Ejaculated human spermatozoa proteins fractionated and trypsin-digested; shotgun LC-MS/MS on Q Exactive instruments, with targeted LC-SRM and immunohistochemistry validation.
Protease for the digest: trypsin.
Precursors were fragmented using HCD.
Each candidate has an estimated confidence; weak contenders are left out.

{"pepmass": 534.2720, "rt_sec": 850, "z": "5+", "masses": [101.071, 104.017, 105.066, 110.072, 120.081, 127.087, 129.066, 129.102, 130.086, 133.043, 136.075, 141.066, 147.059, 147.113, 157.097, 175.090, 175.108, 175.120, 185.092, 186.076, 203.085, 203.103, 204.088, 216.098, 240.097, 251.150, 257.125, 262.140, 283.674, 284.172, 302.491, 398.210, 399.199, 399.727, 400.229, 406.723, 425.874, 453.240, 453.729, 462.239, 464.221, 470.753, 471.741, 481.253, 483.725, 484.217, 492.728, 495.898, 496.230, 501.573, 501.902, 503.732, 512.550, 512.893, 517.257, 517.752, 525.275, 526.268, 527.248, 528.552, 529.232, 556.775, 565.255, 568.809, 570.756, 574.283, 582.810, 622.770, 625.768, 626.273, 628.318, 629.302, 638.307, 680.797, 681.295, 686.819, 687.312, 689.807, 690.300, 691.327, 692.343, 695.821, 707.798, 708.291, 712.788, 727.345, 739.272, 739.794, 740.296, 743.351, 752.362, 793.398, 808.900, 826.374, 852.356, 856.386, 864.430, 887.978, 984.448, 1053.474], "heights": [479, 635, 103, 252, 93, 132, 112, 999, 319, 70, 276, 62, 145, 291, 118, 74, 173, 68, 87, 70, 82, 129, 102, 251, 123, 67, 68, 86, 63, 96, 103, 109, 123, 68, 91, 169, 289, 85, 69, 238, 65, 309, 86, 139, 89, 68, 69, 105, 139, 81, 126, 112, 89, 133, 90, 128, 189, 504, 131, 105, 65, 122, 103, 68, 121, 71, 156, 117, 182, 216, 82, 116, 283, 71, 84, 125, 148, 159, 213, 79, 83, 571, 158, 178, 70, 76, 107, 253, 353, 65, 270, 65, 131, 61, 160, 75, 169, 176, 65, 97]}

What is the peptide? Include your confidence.
SKQHLGGSQQLLN(deam)YKQEGRDHDK
Probability: 99%

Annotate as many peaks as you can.
129.102  y1-H2O
695.821  y11 2+
526.268  b10 2+
101.071  Imm-Q
130.086  y1-NH3
147.113  y1
425.874  y10 3+
638.307  y10 2+
136.075  Imm-Y
752.362  y12 2+
110.072  Imm-H
462.239  b9 2+
582.810  b11 2+
687.312  y11-NH3 2+
481.253  b4
808.900  y13 2+
517.752  b10-NH3 2+
686.819  y11-H2O 2+
399.199  y3
556.775  y9 2+
629.302  y10-H2O 2+
398.210  b8 2+
517.257  b10-H2O 2+
483.725  y8-H2O 2+
262.140  y2
727.345  y6
856.386  y7
492.728  y8 2+
453.729  b9-NH3 2+
484.217  y8-NH3 2+
464.221  y11 3+
984.448  y8
743.351  y12-H2O 2+

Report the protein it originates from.
Semenogelin-2 (SEMG2, Q02383), residues 96 to 118.

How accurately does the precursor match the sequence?
theoretical_mz=534.2705; error=+2.8 ppm.

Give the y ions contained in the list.
y1, y2, y3, y6, y7, y8, y9, y10, y11, y12 and y13.